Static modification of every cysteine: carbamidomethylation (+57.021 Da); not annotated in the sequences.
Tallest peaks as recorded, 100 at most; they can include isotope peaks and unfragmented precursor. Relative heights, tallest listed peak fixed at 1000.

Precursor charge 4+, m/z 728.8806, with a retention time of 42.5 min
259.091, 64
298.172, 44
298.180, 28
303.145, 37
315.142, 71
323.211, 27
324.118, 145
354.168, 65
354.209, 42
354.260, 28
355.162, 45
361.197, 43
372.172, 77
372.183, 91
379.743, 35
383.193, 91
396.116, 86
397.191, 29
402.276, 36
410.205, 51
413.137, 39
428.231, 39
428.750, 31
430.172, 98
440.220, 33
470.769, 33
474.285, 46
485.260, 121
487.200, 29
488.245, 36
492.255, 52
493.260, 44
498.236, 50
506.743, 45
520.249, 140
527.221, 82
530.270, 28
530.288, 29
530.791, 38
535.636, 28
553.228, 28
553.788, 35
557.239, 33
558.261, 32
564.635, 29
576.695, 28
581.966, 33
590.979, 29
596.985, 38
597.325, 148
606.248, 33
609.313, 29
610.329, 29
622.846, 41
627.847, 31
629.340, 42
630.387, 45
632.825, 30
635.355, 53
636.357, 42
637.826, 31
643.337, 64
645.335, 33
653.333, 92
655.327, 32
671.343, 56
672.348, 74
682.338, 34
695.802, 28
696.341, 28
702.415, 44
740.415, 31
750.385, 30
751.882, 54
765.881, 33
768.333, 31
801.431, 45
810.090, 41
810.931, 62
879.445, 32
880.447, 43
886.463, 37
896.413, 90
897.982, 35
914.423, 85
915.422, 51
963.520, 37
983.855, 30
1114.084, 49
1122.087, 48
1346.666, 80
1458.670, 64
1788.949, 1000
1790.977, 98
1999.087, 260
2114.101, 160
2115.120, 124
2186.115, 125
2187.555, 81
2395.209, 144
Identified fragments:
259.091	b2
354.168	b3-H2O
372.172	b3
379.743	y7(2+)
383.193	internal-PAVD
402.276	y4
428.231	internal-IWQ
428.750	y8-NH3(2+)
430.172	internal-WQD
485.260	b4
520.249	internal-PAVDH
527.221	internal-WQDP
530.288	y10(2+)
564.635	y16(3+)
596.985	y17(3+)
630.387	y6
635.355	y12(2+)
653.333	b5-H2O
671.343	b5
810.090	y22(3+)
810.931	y15(2+)
886.463	y17-NH3(2+)
896.413	b7-H2O
914.423	b7
915.422	b7 M+1
1788.949	y17
1999.087	y19
2114.101	y20
2115.120	y20 M+1
Call: EELIWQDPIPAVDHPLADDKDIAALK [99%]
Modified residues: none
Monoisotopic mass: 2911.4967 Da
Precursor error: -1.2 ppm
Backbone bonds with an ion: 14 of 25
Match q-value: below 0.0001
Source protein: Catalase-peroxidase (katG, O31066)
Protein's organism: Caulobacter vibrioides
Order not shown by the fragments: P8-I9, V12-H14, P15-L16, A17-D19, D21-I22, A23-K26

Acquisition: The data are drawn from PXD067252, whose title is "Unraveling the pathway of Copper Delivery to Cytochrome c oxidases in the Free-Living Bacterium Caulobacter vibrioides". Sampled organism(s): Caulobacter vibrioides NA1000. Experimental condition: strain: NA1000; material: whole cells. Protein digestion was performed with trypsin. The data come from timsTOF Pro.